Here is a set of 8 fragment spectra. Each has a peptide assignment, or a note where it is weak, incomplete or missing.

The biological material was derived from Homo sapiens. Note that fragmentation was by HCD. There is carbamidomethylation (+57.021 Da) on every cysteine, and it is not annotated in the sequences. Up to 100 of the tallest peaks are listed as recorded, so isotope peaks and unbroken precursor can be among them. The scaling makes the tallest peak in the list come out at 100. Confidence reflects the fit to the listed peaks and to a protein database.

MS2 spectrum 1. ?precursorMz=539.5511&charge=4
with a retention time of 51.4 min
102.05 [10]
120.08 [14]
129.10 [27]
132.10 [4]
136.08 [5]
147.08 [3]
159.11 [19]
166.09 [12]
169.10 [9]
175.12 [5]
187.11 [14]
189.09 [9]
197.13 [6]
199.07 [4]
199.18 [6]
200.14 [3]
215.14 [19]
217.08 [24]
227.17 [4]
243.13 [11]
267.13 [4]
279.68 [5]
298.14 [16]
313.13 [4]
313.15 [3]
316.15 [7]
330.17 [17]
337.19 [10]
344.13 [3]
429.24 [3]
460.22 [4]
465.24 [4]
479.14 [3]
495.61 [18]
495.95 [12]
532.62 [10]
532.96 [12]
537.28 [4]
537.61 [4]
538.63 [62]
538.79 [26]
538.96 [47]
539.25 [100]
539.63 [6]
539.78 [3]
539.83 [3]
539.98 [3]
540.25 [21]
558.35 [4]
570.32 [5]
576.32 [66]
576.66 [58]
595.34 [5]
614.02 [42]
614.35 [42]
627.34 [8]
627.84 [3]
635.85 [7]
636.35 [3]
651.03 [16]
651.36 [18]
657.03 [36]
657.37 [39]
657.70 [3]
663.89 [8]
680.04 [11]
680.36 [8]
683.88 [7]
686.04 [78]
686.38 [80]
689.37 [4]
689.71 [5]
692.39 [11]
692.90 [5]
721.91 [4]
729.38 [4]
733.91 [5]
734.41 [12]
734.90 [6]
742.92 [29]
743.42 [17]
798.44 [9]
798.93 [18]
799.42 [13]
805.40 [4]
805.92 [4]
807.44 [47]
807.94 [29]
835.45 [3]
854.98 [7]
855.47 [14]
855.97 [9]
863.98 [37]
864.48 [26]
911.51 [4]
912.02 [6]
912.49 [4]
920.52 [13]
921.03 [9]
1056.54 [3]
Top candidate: VSELLETLAQLREDRQVR [very high, 99%]
Elemental formula: C91H159N29O31; Protein: Enoyl-CoA hydratase domain-containing protein 2, mitochondrial (ECHDC2, Q86YB7); Position in protein: 61-78; Residues whose order the peaks leave open: A9-E13, R15-V17
Peak identities: 102.05 imm(E) | 159.11 a2+ | 169.10 b2-H2O+ | 175.12 y1+ | 187.11 b2+ | 189.09 int(SE-CO) | 197.13 int(TL-H2O) | 199.07 int(SE-H2O) | 199.18 int(LL-CO) | 215.14 int(TL) | 217.08 int(SE) | 227.17 int(LL) | 243.13 int(EL) | 279.68 y4++ | 298.14 b3-H2O+ | 316.15 b3+ | 330.17 int(SEL) | 337.19 y5++ | 429.24 b4+ | 495.61 y12+++ | 495.95 y12+++ M+1 | 558.35 y4+ | 576.32 y14+++ | 576.66 y14+++ M+1 | 614.02 y15+++ | 614.35 y15+++ M+1 | 627.34 y10-NH3++ | 627.84 y10-NH3++ M+1 | 635.85 y10++ | 636.35 y10++ M+1 | 657.03 y16+++ | 657.37 y16+++ M+1 | 657.70 y16+++ M+2 | 683.88 y11-NH3++ | 686.04 y17+++ | 686.38 y17+++ M+1 | 692.39 y11++ | 692.90 y11++ M+1 | 733.91 y12-H2O++ | 734.41 y12-NH3++ | 734.90 y12-NH3++ M+1 | 742.92 y12++ | 743.42 y12++ M+1 | 798.44 y13-H2O++ | 798.93 y13-NH3++ | 807.44 y13++ | 807.94 y13++ M+1 | 854.98 y14-H2O++ | 855.47 y14-NH3++ | 855.97 y14-NH3++ M+1 | 863.98 y14++ | 864.48 y14++ M+1 | 911.51 y15-H2O++ | 912.02 y15-NH3++ | 920.52 y15++ | 921.03 y15++ M+1

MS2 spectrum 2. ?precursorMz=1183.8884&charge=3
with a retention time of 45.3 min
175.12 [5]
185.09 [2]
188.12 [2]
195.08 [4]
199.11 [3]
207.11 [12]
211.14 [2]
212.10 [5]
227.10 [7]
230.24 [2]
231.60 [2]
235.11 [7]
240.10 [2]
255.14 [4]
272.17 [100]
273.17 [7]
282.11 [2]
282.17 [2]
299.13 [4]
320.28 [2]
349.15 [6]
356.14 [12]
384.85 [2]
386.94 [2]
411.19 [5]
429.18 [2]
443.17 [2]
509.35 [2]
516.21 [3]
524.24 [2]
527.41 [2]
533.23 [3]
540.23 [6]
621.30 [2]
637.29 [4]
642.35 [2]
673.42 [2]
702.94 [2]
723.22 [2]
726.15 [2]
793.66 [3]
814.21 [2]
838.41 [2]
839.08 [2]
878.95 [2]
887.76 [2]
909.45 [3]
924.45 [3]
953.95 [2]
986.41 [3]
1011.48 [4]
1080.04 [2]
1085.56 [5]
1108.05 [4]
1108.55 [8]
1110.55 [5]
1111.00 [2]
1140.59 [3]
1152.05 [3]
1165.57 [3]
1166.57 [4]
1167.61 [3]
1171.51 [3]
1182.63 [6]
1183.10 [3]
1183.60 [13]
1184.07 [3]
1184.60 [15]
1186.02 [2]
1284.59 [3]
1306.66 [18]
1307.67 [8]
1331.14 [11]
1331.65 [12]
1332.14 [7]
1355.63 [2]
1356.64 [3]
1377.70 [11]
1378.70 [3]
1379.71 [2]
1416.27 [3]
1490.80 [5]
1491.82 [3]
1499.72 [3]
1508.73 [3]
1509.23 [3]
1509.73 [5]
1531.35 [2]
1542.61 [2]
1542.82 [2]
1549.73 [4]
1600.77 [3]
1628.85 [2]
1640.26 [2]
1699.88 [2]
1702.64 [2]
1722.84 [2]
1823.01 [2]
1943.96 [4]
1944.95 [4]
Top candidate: SFNPSPEEPAYDGPSTSSAHLAPVVSSTVSYDPR selected as M+1 [high, 90%]
Elemental formula: C155H230N40O56; Protein: Elongin-A (ELOA, Q14241); Position in protein: 714-747; Residues whose order the peaks leave open: S1-F2, P4-S5, P6-E8, P9-Y11, G13-H20, P23-V24, T28-V29, S30-D32
Peak identities: 175.12 y1+ | 185.09 int(PS) | 199.11 int(PE-CO) | 207.11 a2+ | 212.10 int(NP) | 227.10 int(PE) | 235.11 b2+ | 255.14 y2-NH3+ | 272.17 y2+ | 273.17 y2+ M+1 | 299.13 int(NPS) | 349.15 b3+ | 356.14 int(PEE) | 411.19 int(PSPE) | 429.18 b4-NH3+ | 443.17 int(SPEE) | 516.21 b5-NH3+ | 524.24 int(PEEPA) | 533.23 b5+ | 540.23 int(PSPEE) | 637.29 y5+ | 924.45 y8+ | 1011.48 y9+ | 1108.05 y22++ | 1110.55 y10+ | 1165.57 y23++ | 1306.66 y12+ | 1307.67 y12+ M+1 | 1331.14 y26++ | 1331.65 y26++ M+1 | 1332.14 y26++ M+2 | 1356.64 b27++ | 1377.70 y13+ | 1378.70 y13+ M+1 | 1379.71 y13+ M+2 | 1490.80 y14+ | 1499.72 y29-H2O++ | 1508.73 y29++ | 1509.23 y29++ M+1 | 1509.73 y29++ M+2 | 1600.77 y31++

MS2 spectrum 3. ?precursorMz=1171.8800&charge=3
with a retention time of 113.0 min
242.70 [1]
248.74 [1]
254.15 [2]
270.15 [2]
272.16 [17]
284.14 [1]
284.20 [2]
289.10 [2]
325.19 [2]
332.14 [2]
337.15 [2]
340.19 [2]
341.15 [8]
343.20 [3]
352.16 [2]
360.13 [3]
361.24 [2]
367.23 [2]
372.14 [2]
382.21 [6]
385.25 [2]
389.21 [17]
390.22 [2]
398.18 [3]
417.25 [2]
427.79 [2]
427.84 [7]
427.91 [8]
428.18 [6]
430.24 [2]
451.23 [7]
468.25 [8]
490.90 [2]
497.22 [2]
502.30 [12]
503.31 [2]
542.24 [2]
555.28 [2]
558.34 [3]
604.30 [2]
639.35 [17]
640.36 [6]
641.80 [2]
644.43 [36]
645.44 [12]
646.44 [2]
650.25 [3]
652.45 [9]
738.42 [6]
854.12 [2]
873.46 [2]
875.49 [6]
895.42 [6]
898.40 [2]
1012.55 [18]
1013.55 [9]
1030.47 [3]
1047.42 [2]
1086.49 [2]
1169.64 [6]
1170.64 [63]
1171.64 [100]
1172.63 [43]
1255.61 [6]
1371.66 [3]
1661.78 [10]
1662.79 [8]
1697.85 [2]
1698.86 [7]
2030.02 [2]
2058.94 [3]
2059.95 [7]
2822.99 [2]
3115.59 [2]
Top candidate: TVAAGCPDQSPELQPWN(+0.98)PGHDQDHHVHIGQGK [low, 50%]; else TVAAGCPDQSPELQPWNPGHDQDHHVHIGQGK selected as M+1 [very low, 35%]
Protein: Cell migration-inducing and hyaluronan-binding protein (CEMIP, Q8WUJ3); Position in protein: 31-62
Peak identities, assuming the first: 254.15 b3-H2O+ | 272.16 b3+ | 284.14 int(PW) | 289.10 int(AGC) | 325.19 b4-H2O+ | 341.15 int(PDQ) | 343.20 b4+ | 360.13 int(AAGC) | 382.21 b5-H2O+ | 389.21 y4+ | 390.22 y4+ M+1 | 428.18 int(PDQS) | 468.25 int(PELQ) | 502.30 y5+ | 542.24 b6-H2O+ | 555.28 y10-H2O++ | 639.35 y6+ | 650.25 int(PGHDQD) | 738.42 y7+ | 875.49 y8+ | 1012.55 y9+ | 1013.55 y9+ M+1 | 1030.47 y18++ | 1255.61 y11+ | 1371.66 y24++ | 1661.78 y15+ | 1662.79 y15+ M+1 | 2059.95 y18+

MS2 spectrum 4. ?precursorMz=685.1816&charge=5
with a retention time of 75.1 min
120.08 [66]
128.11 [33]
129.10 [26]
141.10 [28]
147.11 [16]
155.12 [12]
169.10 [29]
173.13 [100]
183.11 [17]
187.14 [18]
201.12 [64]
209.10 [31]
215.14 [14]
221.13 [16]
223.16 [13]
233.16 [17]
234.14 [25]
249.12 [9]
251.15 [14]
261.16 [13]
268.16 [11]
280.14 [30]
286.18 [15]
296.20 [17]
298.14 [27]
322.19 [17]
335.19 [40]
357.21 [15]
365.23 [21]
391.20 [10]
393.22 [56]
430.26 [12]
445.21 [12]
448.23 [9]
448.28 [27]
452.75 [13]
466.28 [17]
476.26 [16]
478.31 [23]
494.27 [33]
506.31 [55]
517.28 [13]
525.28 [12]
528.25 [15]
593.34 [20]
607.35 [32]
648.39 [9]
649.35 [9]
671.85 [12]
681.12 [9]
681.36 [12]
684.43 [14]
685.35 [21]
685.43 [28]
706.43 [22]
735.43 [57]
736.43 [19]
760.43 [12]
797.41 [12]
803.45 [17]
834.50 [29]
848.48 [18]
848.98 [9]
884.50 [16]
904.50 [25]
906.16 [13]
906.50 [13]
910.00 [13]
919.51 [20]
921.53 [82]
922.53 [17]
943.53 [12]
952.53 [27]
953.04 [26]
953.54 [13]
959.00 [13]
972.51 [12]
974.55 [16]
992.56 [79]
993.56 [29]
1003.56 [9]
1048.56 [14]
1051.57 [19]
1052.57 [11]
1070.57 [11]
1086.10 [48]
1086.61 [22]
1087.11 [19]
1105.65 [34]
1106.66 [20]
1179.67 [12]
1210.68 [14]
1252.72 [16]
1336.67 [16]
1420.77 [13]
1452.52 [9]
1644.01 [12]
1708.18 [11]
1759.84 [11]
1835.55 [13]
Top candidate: VTLAAHLPAEFTPAVHASLDKFLASVSTVLTSK [very high, 99%]
Elemental formula: C157H253N39O46; Protein: Hemoglobin subunit alpha (HBA1, P69905); Position in protein: 108-140; Residues whose order the peaks leave open: V1-T2, L3-H6, P8-E10, F11-T12, P13-V15, H16-A17, S18-D20, T28-V29
Peak identities: 120.08 imm(F) | 129.10 y1-H2O+ | 141.10 int(PA-CO) | 147.11 y1+ | 169.10 int(PA) | 173.13 a2+ | 183.11 b2-H2O+ | 187.14 int(TL-CO) | 201.12 b2+ | 209.10 int(AH) | 215.14 int(TL) | 221.13 int(FT-CO) | 223.16 int(HL-CO) | 233.16 int(FL-CO) | 234.14 y2+ | 249.12 int(FT) | 251.15 int(HL) | 261.16 int(FL) | 268.16 int(PAV) | 280.14 int(AAH) | 286.18 int(TLA) | 296.20 b3-H2O+ | 298.14 int(PAE) | 322.19 int(AHL) | 335.19 y3+ | 357.21 int(LDK) | 393.22 int(LAAH) | 430.26 y4-H2O+ | 445.21 int(PAEF) | 448.28 y4+ | 452.75 y9-NH3++ | 476.26 int(PAVHA) | 593.34 b6+ | 648.39 y6+ | 681.36 b20+++ | 706.43 b7+ | 735.43 y7+ | 736.43 y7+ M+1 | 834.50 y8+ | 848.48 y16++ | 848.98 y16++ M+1 | 904.50 y9-NH3+ | 906.16 y26+++ | 906.50 y26+++ M+1 | 921.53 y9+ | 922.53 y9+ M+1 | 943.53 y18-H2O++ | 952.53 y18++ | 953.04 y18++ M+1 | 953.54 y18++ M+2 | 974.55 y10-H2O+ | 992.56 y10+ | 993.56 y10+ M+1 | 1003.56 b10+ | 1086.10 y21++ | 1086.61 y21++ M+1 | 1087.11 y21++ M+2 | 1105.65 y11+ | 1252.72 y12+

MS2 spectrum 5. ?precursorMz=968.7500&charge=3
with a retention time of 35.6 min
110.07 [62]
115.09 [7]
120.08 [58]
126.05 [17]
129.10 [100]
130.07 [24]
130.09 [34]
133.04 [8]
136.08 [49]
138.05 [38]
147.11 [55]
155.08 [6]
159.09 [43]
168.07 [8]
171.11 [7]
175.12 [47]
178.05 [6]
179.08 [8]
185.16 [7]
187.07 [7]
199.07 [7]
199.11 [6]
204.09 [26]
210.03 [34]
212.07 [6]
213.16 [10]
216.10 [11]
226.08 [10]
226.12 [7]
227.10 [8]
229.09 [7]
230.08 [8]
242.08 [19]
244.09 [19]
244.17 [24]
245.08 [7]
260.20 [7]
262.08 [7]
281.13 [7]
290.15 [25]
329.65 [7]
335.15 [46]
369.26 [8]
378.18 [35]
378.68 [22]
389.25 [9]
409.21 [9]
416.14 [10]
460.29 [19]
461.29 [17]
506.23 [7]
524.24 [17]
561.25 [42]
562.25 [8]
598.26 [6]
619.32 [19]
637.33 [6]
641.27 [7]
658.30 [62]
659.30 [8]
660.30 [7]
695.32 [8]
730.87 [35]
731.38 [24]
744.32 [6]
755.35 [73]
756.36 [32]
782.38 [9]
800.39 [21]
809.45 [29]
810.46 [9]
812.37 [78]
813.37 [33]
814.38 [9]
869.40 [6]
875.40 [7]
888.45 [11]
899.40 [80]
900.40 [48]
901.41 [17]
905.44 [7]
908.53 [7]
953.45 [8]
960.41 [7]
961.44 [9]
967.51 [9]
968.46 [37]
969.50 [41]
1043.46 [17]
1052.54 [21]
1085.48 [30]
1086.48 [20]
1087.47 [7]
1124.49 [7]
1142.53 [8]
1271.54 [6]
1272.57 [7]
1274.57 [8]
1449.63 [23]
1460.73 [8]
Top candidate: IGEHSIYCTVNNDEGEWSGPPPECR selected as M+1 [moderate, 70%]; else IGEHSIYCTVNN(+0.98)DEGEWSGPPPECR [very low, 10%]; else IGEHSIYCTVN(+0.98)NDEGEWSGPPPECR [very low, 5%]
Protein: Complement decay-accelerating factor (CD55, P08174); Position in protein: 260-284
Peak identities, assuming the first: 110.07 imm(H) | 133.04 imm(C(cam)) | 136.08 imm(Y) | 155.08 int(GP) | 159.09 imm(W) | 171.11 b2+ | 175.12 y1+ | 187.07 int(GE) | 199.11 int(PE-CO) | 227.10 int(PE) | 229.09 int(NN) | 230.08 int(ND) | 245.08 int(DE) | 262.08 int(CT) | 281.13 y4++ | 329.65 y5++ | 335.15 y2+ | 378.18 y6++ | 378.68 y6++ M+1 | 416.14 int(NDEG) | 506.23 b5-H2O+ | 524.24 b5+ | 561.25 y4+ | 562.25 y4+ M+1 | 619.32 b6-H2O+ | 637.33 b6+ | 641.27 y5-NH3+ | 658.30 y5+ | 659.30 y5+ M+1 | 660.30 y5+ M+2 | 755.35 y6+ | 756.36 y6+ M+1 | 782.38 b7-H2O+ | 800.39 b7+ | 812.37 y7+ | 813.37 y7+ M+1 | 814.38 y7+ M+2 | 899.40 y8+ | 900.40 y8+ M+1 | 901.41 y8+ M+2 | 960.41 b8+ | 1043.46 b9-H2O+ | 1085.48 y9+ | 1086.48 y9+ M+1 | 1087.47 y9+ M+2 | 1142.53 b10-H2O+ | 1271.54 y11+ | 1274.57 b11+

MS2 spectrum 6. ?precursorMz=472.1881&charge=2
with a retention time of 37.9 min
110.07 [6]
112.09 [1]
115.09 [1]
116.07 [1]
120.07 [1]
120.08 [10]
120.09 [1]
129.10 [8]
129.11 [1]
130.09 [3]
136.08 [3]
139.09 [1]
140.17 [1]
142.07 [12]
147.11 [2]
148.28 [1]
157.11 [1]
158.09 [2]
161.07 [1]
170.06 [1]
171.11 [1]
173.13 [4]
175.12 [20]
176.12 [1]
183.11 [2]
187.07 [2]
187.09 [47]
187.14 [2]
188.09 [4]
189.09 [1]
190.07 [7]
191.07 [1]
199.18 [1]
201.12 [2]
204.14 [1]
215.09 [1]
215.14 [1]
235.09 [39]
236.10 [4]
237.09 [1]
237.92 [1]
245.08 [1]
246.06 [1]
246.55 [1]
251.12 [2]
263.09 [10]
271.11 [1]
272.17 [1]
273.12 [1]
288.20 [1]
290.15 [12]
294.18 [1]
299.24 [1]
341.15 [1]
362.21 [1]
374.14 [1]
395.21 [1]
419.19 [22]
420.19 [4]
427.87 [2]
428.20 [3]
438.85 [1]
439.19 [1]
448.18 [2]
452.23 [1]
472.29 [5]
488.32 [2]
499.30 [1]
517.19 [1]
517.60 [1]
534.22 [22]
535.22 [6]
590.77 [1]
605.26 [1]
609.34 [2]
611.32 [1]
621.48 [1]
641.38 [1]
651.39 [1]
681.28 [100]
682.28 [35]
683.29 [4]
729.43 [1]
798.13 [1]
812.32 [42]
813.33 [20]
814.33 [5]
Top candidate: MMFDEDR [very high, 99%]
Elemental formula: C38H58N10O14S2; Protein: Vascular endothelial growth factor D (VEGFD, O43915); Position in protein: 262-268; Residues whose order the peaks leave open: none
Peak identities: 112.09 imm(R-NH3) | 120.08 imm(F) | 157.11 y1-H2O+ | 158.09 y1-NH3+ | 175.12 y1+ | 176.12 y1+ M+1 | 235.09 a2+ | 236.10 a2+ M+1 | 245.08 b2-H2O+ | 263.09 b2+ | 273.12 y2-NH3+ | 290.15 y2+ | 341.15 y5++ | 419.19 y3+ | 420.19 y3+ M+1 | 517.19 y4-NH3+ | 534.22 y4+ | 535.22 y4+ M+1 | 681.28 y5+ | 682.28 y5+ M+1 | 683.29 y5+ M+2 | 812.32 y6+ | 813.33 y6+ M+1 | 814.33 y6+ M+2

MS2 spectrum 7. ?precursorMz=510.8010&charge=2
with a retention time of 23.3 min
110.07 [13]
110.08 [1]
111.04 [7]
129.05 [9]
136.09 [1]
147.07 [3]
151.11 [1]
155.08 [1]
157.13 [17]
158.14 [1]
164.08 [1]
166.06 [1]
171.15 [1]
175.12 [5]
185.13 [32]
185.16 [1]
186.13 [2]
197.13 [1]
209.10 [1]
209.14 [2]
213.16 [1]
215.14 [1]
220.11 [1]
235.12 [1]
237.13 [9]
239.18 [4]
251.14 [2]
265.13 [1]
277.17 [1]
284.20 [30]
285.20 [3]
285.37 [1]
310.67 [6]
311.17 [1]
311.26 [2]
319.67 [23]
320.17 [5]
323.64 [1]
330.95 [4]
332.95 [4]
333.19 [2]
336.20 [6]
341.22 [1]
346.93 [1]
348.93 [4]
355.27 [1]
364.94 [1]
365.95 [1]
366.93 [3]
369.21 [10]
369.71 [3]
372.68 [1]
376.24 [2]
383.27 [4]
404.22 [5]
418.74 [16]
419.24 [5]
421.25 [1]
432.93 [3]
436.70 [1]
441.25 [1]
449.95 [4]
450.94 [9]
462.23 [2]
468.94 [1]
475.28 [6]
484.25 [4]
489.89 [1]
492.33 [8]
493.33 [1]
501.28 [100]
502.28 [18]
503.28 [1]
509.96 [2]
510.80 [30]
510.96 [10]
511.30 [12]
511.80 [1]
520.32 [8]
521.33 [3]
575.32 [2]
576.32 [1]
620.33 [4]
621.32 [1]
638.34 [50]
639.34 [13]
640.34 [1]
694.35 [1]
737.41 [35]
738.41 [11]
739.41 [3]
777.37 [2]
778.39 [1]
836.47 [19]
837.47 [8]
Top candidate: ALVVHPGTAR [very high, 99%]
Elemental formula: C45H77N15O12; Protein: Syntaxin-4 (STX4, Q12846); Position in protein: 24-33; Residues whose order the peaks leave open: G7-A9
Peak identities: 110.07 imm(H) | 155.08 int(PG) | 157.13 a2+ | 158.14 a2+ M+1 | 175.12 y1+ | 185.13 b2+ | 185.16 int(LV-CO) | 186.13 b2+ M+1 | 209.14 int(VH-CO) | 213.16 int(LV) | 235.12 int(HP) | 237.13 int(VH) | 251.14 y5++ | 284.20 b3+ | 285.20 b3+ M+1 | 310.67 y6-H2O++ | 311.17 y6-H2O++ M+1 | 319.67 y6++ | 320.17 y6++ M+1 | 336.20 int(VVH) | 355.27 a4+ | 369.21 y7++ | 369.71 y7++ M+1 | 383.27 b4+ | 404.22 y4+ | 418.74 y8++ | 419.24 y8++ M+1 | 475.28 y9++ | 484.25 y5-NH3+ | 492.33 a5+ | 493.33 a5+ M+1 | 501.28 y5+ | 502.28 y5+ M+1 | 503.28 y5+ M+2 | 510.80 precursor++ | 511.30 precursor++ M+1 | 511.80 precursor++ M+2 | 520.32 b5+ | 521.33 b5+ M+1 | 620.33 y6-H2O+ | 638.34 y6+ | 639.34 y6+ M+1 | 737.41 y7+ | 738.41 y7+ M+1 | 739.41 y7+ M+2 | 836.47 y8+ | 837.47 y8+ M+1

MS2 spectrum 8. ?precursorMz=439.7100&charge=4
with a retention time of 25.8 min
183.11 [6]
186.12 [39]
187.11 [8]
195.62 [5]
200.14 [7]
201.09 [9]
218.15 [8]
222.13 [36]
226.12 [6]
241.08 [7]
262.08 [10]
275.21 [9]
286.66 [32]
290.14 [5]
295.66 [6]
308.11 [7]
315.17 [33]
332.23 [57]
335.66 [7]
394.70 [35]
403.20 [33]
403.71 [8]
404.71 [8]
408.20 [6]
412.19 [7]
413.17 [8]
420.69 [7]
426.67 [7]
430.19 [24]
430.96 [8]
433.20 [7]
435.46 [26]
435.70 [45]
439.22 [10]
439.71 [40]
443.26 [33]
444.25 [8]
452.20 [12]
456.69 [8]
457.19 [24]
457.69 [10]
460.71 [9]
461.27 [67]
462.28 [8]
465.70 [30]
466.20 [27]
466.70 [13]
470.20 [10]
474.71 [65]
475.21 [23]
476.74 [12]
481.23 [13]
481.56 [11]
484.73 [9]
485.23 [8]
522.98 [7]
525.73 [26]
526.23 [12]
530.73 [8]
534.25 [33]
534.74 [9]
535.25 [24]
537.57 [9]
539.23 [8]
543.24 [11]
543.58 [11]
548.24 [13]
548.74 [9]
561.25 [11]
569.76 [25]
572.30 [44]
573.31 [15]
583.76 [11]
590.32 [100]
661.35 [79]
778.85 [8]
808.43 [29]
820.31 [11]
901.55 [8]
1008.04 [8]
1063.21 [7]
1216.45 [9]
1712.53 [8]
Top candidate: KADDKETCFAEEGKK [very high, 99%]
Elemental formula: C73H118N20O28S; Protein: Albumin (ALB, P02768); Position in protein: 584-598; Residues whose order the peaks leave open: K5-T7
Peak identities: 183.11 b2-NH3+ | 186.12 int(GK) | 200.14 b2+ | 201.09 int(AE) | 222.13 y4-H2O++ | 262.08 int(TC) | 275.21 y2+ | 286.66 y5-H2O++ | 295.66 y5++ | 308.11 int(CF) | 315.17 b3+ | 332.23 y3+ | 335.66 b6-NH3++ | 394.70 b7++ | 412.19 b4-H2O+ | 413.17 b4-NH3+ | 430.19 b4+ | 435.46 precursor-NH3++++ | 435.70 precursor-NH3++++ M+1 | 439.71 precursor++++ | 443.26 y4-H2O+ | 444.25 y4-NH3+ | 461.27 y4+ | 462.28 y4+ M+1 | 465.70 b8-H2O++ | 466.20 b8-NH3++ | 466.70 b8-NH3++ M+1 | 474.71 b8++ | 475.21 b8++ M+1 | 481.23 y12+++ | 481.56 y12+++ M+1 | 484.73 y8++ | 485.23 y8++ M+1 | 539.23 b9-H2O++ | 543.24 y14+++ | 543.58 y14+++ M+1 | 548.24 b9++ | 548.74 b9++ M+1 | 572.30 y5-H2O+ | 573.31 y5-H2O+ M+1 | 583.76 b10++ | 590.32 y5+ | 661.35 y6+ | 778.85 y13++ | 808.43 y7+